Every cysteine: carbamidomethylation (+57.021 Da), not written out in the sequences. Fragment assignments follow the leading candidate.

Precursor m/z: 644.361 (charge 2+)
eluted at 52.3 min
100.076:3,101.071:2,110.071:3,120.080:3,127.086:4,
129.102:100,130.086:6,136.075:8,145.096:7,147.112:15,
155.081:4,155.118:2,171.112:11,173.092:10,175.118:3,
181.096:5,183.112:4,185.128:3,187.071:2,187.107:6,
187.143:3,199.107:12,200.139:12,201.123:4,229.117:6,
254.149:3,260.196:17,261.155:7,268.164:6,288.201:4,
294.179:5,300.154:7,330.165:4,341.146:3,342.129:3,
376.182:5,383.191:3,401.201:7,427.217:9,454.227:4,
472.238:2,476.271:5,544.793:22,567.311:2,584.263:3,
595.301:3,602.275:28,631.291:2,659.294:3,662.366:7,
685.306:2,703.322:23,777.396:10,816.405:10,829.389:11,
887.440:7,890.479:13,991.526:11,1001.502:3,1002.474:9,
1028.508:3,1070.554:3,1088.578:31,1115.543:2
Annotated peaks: y1-H2O = 129.10 | y10 = 1088.58 | y10 2+ = 544.79 | y2 = 260.20 | y1 = 147.11 | y8 = 890.48 | b2 = 200.14 | y9 = 991.53 | y7 = 777.40 | internal-PTID = 427.22 | y6 = 662.37 | y1-NH3 = 130.09 | y4 = 476.27 | b2-NH3 = 183.11 | internal-TID = 330.17
First choice: AKPTIDSVTDIK
Confidence in the match: high
Calculated monoisotopic mass: 1286.7082 Da; Explained intensity: 49%; Bond coverage: 8 of 11; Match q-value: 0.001
Apparently also in the isolation window: ATLDAITPEDGGK (2+, m/z 644.32): b2 = 173.09 | y3 = 261.16 | y4 = 376.18 | b4 = 401.20 | b5 = 472.24 | y6 = 602.28 | y7 = 703.32 | y8 = 816.41 | y9 = 887.44 | y10 = 1002.47

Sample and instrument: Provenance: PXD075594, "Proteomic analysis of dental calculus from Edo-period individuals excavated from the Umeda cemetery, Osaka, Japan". Sample details: organism: Homo sapiens; material: dental calculus (archaeological). The digest was prepared with trypsin. Spectra were acquired by HCD fragmentation; the instrument was Q Exactive Plus.